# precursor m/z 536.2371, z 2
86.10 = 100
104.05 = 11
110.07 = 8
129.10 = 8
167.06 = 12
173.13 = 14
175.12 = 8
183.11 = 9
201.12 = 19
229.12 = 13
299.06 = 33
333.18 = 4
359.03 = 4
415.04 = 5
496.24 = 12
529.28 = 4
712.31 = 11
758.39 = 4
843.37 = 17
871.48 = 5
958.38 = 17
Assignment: IDMSEYGEK [99%]
Elemental formula: C45H70N10O18S
Cleavages seen: 5 of 8
Residues the ladder does not order: S4-E5, G7-K9
Peak annotations:
Imm-L/I: 86.10
Imm-M: 104.05
y1-H2O: 129.10
a2: 201.12
b2: 229.12
y3: 333.18
y4: 496.24
y6: 712.31
y7: 843.37
y8: 958.38

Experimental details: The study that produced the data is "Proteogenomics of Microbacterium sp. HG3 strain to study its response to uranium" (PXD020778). This one is from Microbacterium sp. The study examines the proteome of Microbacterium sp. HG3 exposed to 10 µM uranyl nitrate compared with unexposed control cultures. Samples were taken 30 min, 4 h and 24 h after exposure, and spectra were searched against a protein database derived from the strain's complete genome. Sample conditions: strain: HG3. The protease here was trypsin. Acquisition was done on Q Exactive HF.